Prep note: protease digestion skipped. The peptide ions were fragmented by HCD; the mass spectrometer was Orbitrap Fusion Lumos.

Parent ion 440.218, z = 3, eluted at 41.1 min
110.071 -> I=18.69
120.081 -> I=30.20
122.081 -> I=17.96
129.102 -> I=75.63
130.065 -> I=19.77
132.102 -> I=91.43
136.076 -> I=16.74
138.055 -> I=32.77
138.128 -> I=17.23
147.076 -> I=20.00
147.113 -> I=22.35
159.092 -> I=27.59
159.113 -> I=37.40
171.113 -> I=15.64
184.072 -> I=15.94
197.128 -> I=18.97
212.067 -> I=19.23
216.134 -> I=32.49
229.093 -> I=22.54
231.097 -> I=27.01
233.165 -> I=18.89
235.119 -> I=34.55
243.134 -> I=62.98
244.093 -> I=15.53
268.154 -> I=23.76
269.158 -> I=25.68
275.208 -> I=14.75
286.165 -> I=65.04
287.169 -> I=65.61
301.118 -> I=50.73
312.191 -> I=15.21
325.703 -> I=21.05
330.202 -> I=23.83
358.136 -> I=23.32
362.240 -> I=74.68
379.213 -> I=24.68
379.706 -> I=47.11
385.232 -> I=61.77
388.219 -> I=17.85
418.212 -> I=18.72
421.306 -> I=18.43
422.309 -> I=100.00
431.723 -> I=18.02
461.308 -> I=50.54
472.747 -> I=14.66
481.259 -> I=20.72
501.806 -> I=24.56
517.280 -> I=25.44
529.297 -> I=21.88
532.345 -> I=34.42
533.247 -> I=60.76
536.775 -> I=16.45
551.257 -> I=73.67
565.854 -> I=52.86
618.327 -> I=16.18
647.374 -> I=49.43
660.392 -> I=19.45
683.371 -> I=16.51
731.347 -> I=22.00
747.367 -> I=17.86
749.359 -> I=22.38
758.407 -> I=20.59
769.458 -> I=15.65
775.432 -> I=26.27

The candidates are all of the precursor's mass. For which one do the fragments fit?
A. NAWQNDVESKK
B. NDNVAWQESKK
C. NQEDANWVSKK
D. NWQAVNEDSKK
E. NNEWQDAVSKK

NNEWQDAVSKK, option E. The b and y ion matches total 3 for A, 3 for B, 4 for C, 3 for D and 11 for E.

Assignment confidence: 0.99
Assignments: y1-H2O at 129.102; y1 at 147.113; W immonium at 159.092; b2-NH3 at 212.067; b2 at 229.093; y2 at 275.208; b3 at 358.136; y3 at 362.240; y7-H2O(2+) at 379.213; y7-NH3(2+) at 379.706; y7(2+) at 388.219; y4 at 461.308; y8-NH3(2+) at 472.747; y8(2+) at 481.259; y5 at 532.345; y9-H2O(2+) at 536.775; y6 at 647.374; y7-NH3 at 758.407; y7 at 775.432